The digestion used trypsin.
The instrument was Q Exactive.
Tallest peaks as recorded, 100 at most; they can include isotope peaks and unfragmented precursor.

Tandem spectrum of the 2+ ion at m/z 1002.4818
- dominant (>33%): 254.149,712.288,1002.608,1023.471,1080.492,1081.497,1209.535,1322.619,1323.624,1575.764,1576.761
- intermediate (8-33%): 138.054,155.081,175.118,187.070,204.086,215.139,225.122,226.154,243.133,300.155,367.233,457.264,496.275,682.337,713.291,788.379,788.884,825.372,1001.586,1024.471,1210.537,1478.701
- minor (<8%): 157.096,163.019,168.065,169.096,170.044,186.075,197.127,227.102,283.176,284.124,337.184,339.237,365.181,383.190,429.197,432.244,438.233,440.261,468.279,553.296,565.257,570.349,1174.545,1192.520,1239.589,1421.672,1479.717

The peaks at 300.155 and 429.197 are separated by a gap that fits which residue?
The residue mass of glutamate (E) is 129.043, which matches the gap of 129.042.

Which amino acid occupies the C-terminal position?
R (arginine).

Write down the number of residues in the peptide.
It has 19 residues.

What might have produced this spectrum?
ELGEPGVLEGPTLPCCYAR
Confidence: secure

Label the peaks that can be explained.
155.081 int. PG, 157.096 int. GV, 175.118 y1, 187.070 int. GE, 215.139 a2, 225.122 b2-H2O, 227.102 int. EP, 243.133 b2, 254.149 int. PGV, 284.124 int. GEP, 300.155 b3, 367.233 int. PGVL, 383.190 int. EPGV, 429.197 b4, 496.275 int. PGVLE, 553.296 int. PGVLEG, 565.257 b6-H2O, 682.337 b7, 712.288 y6, 713.291 y6 isotope, 788.379 y15^2+, 788.884 y15^2+ isotope, 825.372 y7, 1023.471 y9, 1024.471 y9 isotope, 1080.492 y10, 1081.497 y10 isotope, 1209.535 y11, 1210.537 y11 isotope, 1322.619 y12, 1323.624 y12 isotope, 1478.701 y14, 1479.717 y14 isotope, 1575.764 y15, 1576.761 y15 isotope

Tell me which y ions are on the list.
y1, y6, y7, y9, y10, y11, y12, y14 and y15.